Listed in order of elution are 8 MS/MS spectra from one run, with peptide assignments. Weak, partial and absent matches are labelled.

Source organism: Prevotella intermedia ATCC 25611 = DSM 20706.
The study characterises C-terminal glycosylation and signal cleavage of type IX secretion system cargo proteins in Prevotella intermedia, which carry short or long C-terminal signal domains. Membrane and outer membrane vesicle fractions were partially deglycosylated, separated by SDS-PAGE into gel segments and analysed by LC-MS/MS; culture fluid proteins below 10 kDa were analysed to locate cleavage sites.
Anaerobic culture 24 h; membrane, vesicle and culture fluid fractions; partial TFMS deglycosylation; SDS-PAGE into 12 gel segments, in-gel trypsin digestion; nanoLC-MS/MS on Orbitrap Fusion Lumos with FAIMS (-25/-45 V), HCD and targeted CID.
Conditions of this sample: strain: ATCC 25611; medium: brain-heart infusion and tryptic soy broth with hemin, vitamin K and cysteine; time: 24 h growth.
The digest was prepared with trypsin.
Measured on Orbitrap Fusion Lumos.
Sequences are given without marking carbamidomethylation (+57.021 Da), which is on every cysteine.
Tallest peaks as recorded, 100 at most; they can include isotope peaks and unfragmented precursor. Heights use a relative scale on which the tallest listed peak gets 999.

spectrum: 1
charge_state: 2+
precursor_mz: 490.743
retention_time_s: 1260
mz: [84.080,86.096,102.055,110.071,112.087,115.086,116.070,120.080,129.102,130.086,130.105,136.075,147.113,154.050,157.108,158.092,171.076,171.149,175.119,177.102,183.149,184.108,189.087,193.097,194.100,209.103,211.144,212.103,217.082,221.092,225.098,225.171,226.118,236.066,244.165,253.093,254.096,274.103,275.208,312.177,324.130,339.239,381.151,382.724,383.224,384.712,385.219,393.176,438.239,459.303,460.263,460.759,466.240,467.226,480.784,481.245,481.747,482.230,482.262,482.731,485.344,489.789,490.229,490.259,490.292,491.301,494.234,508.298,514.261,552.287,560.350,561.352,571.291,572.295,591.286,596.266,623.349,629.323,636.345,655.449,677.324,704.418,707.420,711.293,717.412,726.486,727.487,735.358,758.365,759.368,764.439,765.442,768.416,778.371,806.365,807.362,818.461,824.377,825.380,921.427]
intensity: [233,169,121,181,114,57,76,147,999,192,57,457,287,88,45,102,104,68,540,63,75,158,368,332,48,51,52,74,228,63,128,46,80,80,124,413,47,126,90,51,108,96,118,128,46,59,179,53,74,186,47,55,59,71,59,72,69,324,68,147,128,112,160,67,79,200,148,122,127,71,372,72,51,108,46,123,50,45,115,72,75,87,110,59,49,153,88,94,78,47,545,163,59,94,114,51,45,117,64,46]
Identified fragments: 175.12 is y1+ +R, 467.23 is y3+ +YE, 596.27 is y4+ +E, 711.29 is y5+ +D, 824.38 is y6+ +L, 385.22 is b3+ +RLD, 514.26 is b4+ +E, 677.32 is b5+ +Y, 806.37 is b6+ +E, 157.11 is y1-H2O+, 158.09 is y1-NH3+, 778.37 is a6+, 482.23 is prec-NH3++, 86.10 is imm L/I, 102.06 is imm E, 112.09 is imm R-NH3, 136.08 is imm Y, 482.73 is prec-NH3++ isotope, 807.36 is b6+ isotope, 825.38 is y6+ isotope
Call: RLDEYER (confidence 0.99)
Formula: C41H65N13O15
Theoretical neutral mass: 979.4723 Da
Explained intensity: 23%
Residues the ladder does not order: none

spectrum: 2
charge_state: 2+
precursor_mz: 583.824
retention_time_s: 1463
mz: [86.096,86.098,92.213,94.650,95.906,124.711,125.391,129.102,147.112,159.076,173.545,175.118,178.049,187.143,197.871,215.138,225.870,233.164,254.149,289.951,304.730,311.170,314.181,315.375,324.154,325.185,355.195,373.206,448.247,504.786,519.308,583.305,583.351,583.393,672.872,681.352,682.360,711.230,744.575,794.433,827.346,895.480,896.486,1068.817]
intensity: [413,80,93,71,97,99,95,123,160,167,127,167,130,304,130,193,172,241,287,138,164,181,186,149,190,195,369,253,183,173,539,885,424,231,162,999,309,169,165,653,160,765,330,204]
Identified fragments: 147.11 is y1+ +K, 681.35 is y6+, 794.43 is y7+ +I, 895.48 is y8+ +T, 448.25 is y8++, 504.79 is y9++ +I, 159.08 is b2+ +GT, 373.21 is b4+ +IT, 129.10 is y1-H2O+, 254.15 is b3-H2O+, 355.20 is b4-H2O+, 187.14 is int. TI-CO, 215.14 is int. TI, 86.10 is imm L/I, 682.36 is y6+ isotope, 896.49 is y8+ isotope
Call: GTITIGGKEYK (confidence 0.99)
Formula: C52H87N13O17
Theoretical neutral mass: 1165.6343 Da
Explained intensity: 50%
Protein match: Fructose-1,6-bisphosphatase class 3 (fbp, A0A2D3L4N5)
Residues the ladder does not order: G1-T2, G6-Y10

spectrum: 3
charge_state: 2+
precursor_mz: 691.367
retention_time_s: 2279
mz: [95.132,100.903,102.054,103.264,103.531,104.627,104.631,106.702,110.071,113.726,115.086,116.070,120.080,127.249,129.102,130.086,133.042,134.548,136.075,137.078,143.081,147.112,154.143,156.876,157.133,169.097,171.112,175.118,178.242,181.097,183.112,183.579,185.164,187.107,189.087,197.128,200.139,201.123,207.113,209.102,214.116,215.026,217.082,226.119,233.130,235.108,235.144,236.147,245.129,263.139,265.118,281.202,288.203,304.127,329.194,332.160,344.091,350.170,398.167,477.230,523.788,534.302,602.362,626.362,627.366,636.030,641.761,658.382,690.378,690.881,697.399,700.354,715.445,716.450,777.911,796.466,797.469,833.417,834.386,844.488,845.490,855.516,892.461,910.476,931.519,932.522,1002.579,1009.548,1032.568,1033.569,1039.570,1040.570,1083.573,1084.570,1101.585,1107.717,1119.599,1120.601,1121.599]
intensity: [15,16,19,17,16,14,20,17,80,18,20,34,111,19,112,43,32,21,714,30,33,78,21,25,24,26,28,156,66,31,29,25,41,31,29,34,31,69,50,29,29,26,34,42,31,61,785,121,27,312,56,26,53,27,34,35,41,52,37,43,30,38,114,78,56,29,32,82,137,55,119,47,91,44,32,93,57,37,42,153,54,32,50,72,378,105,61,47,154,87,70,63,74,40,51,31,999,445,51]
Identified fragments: 175.12 is y1+ +R, 288.20 is y2+ +L, 602.36 is y5+ +NTV, 715.45 is y6+ +L, 844.49 is y7+ +E, 931.52 is y8+ +S, 1032.57 is y9+ +T, 1119.60 is y10+ +S, 263.14 is b2+ +YV, 350.17 is b3+ +S, 1101.59 is y10-H2O+, 245.13 is b2-H2O+, 332.16 is b3-H2O+, 235.14 is a2+, 169.10 is int. VS-H2O, 183.11 is int. TV-H2O, 187.11 is int. VS, 189.09 is int. ST, 201.12 is int. TV, 217.08 is int. SE, 102.05 is imm E, 136.08 is imm Y, 137.08 is imm Y isotope, 236.15 is a2+ isotope, 716.45 is y6+ isotope, 845.49 is y7+ isotope, 932.52 is y8+ isotope, 1033.57 is y9+ isotope, 1120.60 is y10+ isotope, 1121.60 is y10+ 2nd isotope
Call: YVSTSELNTVLR (confidence 0.99)
Formula: C60H100N16O21
Theoretical neutral mass: 1380.7249 Da
Explained intensity: 63%
Protein match: Signal recognition particle receptor FtsY (ftsY, A0A2A6EEZ0)
Residues the ladder does not order: Y1-V2, N8-V10
Probably mixed in: GDPAGWVAPVTPGR [z=2] - 329.19 is y3+, 398.17 is b5+, 626.36 is y6+, 697.40 is y7+, 796.47 is y8+, 1039.57 is y10+

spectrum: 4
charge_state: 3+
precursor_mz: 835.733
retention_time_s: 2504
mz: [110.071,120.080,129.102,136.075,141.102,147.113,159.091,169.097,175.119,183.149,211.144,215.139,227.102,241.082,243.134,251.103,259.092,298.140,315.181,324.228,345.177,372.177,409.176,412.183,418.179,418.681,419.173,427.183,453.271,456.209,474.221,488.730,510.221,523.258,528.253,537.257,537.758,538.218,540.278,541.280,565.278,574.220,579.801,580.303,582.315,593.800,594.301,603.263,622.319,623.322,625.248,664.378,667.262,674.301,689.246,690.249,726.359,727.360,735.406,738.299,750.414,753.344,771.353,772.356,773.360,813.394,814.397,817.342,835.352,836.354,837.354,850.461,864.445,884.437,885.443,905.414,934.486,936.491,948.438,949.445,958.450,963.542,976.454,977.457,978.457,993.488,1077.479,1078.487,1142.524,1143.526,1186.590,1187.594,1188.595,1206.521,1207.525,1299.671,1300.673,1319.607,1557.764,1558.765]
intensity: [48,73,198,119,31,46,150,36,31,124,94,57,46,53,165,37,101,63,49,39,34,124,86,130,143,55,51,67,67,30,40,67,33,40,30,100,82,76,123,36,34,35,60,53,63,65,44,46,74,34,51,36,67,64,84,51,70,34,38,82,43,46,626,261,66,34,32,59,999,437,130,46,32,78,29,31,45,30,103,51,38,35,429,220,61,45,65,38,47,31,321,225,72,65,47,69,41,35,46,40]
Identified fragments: 147.11 is y1+ +K, 409.18 is y3+ +M[Oxidation]D, 538.22 is y4+ +E, 667.26 is y5+ +E, 738.30 is y6+ +A, 418.18 is y7++ +P, 948.44 is y8+ +I, 1077.48 is y9+ +E, 1206.52 is y10+ +E, 1319.61 is y11+ +I, 251.10 is b2+ +YS, 565.28 is b4+ +WK, 905.41 is b8+, 976.45 is b9+ +A, 488.73 is b9++, 537.26 is b10++ +P, 1186.59 is b11+ +I, 593.80 is b11++, 1299.67 is b12+ +I, 1557.76 is b14+ +EE, 129.10 is y1-H2O+, 345.18 is y3-CH4SO+, 474.22 is y4-CH4SO+, 603.26 is y5-CH4SO+, 674.30 is y6-CH4SO+, 771.35 is y7-CH4SO+, 817.34 is y7-H2O+, 884.44 is y8-CH4SO+, 1142.52 is y10-CH4SO+, 419.17 is b3-H2O+, 958.45 is b9-H2O+, 528.25 is b10-H2O++, 814.40 is prec-CH4SO+++, 141.10 is int. AP-CO, 169.10 is int. AP, 183.15 is int. PI-CO, 211.14 is int. PI, 215.14 is int. IE-CO, 227.10 is int. PE, 241.08 is int. EE-H2O, 243.13 is int. IE, 259.09 is int. EE, 298.14 is int. PAE, 315.18 is int. WK, 324.23 is int. PII, 372.18 is int. IEE, 412.18 is int. PEGGA, 427.18 is int. PAEE, 453.27 is int. PIIE, 541.28 is int. WKPE, 574.22 is int. PAEEM[Oxidation], 582.32 is int. PIIEE, 689.25 is int. PAEEM[Oxidation]D, 136.08 is imm Y, 159.09 is imm W, 418.68 is y7++ isotope, 537.76 is b10++ isotope, 594.30 is b11++ isotope, 690.25 is int. PAEEM[Oxidation]D isotope, 772.36 is y7-CH4SO+ isotope, 773.36 is y7-CH4SO+ 2nd isotope, 885.44 is y8-CH4SO+ isotope, 949.45 is y8+ isotope, 977.46 is b9+ isotope, 978.46 is b9+ 2nd isotope, 1078.49 is y9+ isotope, 1143.53 is y10-CH4SO+ isotope, 1187.59 is b11+ isotope, 1188.60 is b11+ 2nd isotope, 1207.53 is y10+ isotope, 1300.67 is b12+ isotope, 1558.77 is b14+ isotope
Call: YSWKPEGGAPIIEEIPAEEM[Oxidation]DK (confidence 0.99)
Formula: C112H169N25O38S
Theoretical neutral mass: 2504.1781 Da
Explained intensity: 70%
Residues the ladder does not order: Y1-S2, W3-K4, P5-G8, M20-D21

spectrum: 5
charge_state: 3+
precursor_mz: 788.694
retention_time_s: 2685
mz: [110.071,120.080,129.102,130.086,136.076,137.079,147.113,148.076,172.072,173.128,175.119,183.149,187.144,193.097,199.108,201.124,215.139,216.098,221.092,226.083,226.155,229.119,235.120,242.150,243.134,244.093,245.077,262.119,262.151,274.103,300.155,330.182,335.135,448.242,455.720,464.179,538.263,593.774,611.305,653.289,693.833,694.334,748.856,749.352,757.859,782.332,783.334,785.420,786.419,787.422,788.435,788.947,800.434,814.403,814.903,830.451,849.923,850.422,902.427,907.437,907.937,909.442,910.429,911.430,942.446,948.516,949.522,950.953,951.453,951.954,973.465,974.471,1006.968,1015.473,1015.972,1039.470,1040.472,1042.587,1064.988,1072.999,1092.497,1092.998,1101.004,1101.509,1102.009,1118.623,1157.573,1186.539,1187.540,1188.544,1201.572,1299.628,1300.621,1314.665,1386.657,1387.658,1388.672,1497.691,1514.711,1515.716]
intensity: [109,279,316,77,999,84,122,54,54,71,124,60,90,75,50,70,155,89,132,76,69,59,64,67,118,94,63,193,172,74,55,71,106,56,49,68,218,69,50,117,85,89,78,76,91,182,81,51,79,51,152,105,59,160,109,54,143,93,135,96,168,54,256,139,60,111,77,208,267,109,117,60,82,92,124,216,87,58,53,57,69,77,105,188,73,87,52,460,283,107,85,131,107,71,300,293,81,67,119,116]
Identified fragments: 175.12 is y1+ +R, 262.15 is y2+ +S, 538.26 is y4+ +FE, 653.29 is y5+ +D, 782.33 is y6+ +E, 910.43 is y7+ +K, 455.72 is y7++, 1039.47 is y8+ +E, 1186.54 is y9+ +F, 593.77 is y9++, 1299.63 is y10+ +I, 1386.66 is y11+ +S, 693.83 is y11++, 1514.71 is y12+ +Q, 757.86 is y12++, 814.40 is y13++ +L, 849.92 is y14++ +A, 907.44 is y15++ +D, 950.95 is y16++ +S, 1015.47 is y17++ +E, 1101.00 is y19++ +GN, 221.09 is b2+ +YG, 335.14 is b3+ +N, 464.18 is b4+ +E, 1497.69 is y12-NH3+, 748.86 is y12-H2O++, 942.45 is y16-NH3++, 1006.97 is y17-NH3++, 1092.50 is y19-NH3++, 193.10 is a2+, 172.07 is int. GN, 173.13 is int. SI-CO, 201.12 is int. SI, 216.10 is int. QS, 226.08 is int. NE-H2O, 242.15 is int. LQ, 244.09 is int. NE, 245.08 is int. ED, 274.10 is int. SDA, 300.16 is int. DAL, 120.08 is imm F, 136.08 is imm Y, 137.08 is imm Y isotope, 694.33 is y11++ isotope, 749.35 is y12-H2O++ isotope, 783.33 is y6+ isotope, 814.90 is y13++ isotope, 850.42 is y14++ isotope, 907.94 is y15++ isotope, 911.43 is y7+ isotope, 951.45 is y16++ isotope, 951.95 is y16++ 2nd isotope, 1015.97 is y17++ isotope, 1040.47 is y8+ isotope, 1093.00 is y19-NH3++ isotope, 1101.51 is y19++ isotope, 1102.01 is y19++ 2nd isotope, 1187.54 is y9+ isotope, 1188.54 is y9+ 2nd isotope, 1300.62 is y10+ isotope, 1387.66 is y11+ isotope, 1388.67 is y11+ 2nd isotope, 1515.72 is y12+ isotope
Call: YGNESDALQSIFEKEDFESR (confidence 0.65); else YGNESDALQSLFEKEDFESR (confidence 0.35)

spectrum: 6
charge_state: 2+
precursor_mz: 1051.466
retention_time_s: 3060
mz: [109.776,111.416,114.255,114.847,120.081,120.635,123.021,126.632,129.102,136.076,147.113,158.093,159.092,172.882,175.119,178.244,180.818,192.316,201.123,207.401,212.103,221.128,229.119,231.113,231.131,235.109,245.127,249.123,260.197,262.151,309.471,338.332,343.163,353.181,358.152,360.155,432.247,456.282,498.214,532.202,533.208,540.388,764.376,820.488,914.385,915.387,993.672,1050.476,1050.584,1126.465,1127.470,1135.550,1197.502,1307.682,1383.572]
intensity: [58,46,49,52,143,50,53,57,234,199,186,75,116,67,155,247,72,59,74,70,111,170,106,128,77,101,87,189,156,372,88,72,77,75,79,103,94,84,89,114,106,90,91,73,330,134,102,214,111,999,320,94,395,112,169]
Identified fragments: 175.12 is y1+ +R, 262.15 is y2+ +S, 914.39 is y8+, 1126.47 is y10+ +PD, 1197.50 is y11+ +A, 1383.57 is y12+ +W, 249.12 is b2+ +FT, 158.09 is y1-NH3+, 245.13 is y2-NH3+, 360.16 is y3-NH3+, 231.11 is b2-H2O+, 221.13 is a2+, 358.15 is int. GWN, 120.08 is imm F, 136.08 is imm Y, 159.09 is imm W, 915.39 is y8+ isotope, 1127.47 is y10+ isotope
Call: FTIGWNWAPDYGTSEDSR (confidence 0.90)
Formula: C95H128N24O31
Theoretical neutral mass: 2100.9177 Da
Explained intensity: 54%
Residues the ladder does not order: F1-T2, I3-N6, P9-D10, Y11-D16

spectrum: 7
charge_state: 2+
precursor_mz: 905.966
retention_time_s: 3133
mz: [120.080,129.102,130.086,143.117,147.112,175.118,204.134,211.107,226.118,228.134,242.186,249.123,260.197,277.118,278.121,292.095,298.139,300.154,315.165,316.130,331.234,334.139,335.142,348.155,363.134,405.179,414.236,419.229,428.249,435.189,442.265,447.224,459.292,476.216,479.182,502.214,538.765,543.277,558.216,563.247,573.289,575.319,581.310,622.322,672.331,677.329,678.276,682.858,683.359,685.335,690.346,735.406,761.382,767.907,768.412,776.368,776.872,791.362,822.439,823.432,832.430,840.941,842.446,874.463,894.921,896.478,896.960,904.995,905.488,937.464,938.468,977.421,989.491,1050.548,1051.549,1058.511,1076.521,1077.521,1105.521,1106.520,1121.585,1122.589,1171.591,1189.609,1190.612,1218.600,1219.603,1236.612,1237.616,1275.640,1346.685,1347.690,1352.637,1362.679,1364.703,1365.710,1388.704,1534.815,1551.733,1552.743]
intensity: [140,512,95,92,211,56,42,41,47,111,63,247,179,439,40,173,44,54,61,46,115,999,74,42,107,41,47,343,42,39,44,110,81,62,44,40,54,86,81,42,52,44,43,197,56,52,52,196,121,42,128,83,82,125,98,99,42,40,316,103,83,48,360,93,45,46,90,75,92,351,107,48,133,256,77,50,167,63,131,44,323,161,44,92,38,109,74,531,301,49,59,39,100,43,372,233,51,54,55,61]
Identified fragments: 147.11 is y1+ +K, 204.13 is y2+ +G, 937.46 is y8+, 1050.55 is y9+ +L, 761.38 is b7+, 874.46 is b8+ +L, 129.10 is y1-H2O+, 130.09 is y1-NH3+, 315.17 is y3-H2O+, 428.25 is y4-H2O+, 226.12 is b2-H2O+, 896.96 is prec-H2O++, 300.15 is int. LEG, 405.18 is int. KM[Oxidation]E, 120.08 is imm F, 938.47 is y8+ isotope, 1051.55 is y9+ isotope
Call: KDVDGVFLSKM[Oxidation]ELEGK (confidence 0.90)
Formula: C79H131N19O27S
Theoretical neutral mass: 1809.9183 Da
Explained intensity: 19%
Residues the ladder does not order: K1-F7, S9-E14

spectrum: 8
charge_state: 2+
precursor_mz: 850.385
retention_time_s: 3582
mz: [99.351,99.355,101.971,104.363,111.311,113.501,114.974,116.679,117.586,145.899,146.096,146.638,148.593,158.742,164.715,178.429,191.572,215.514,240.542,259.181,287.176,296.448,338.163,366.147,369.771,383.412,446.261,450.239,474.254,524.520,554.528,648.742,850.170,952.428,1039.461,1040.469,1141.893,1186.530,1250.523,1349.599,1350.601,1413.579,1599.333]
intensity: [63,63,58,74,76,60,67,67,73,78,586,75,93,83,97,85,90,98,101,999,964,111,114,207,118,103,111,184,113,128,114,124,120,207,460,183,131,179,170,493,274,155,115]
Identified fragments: 1250.52 is y11+, 1413.58 is y12+ +Y, 287.18 is b3+ +SAK, 450.24 is b4+ +Y, 259.18 is a3+
Call: SAKYDGETETIDENK (confidence 0.60)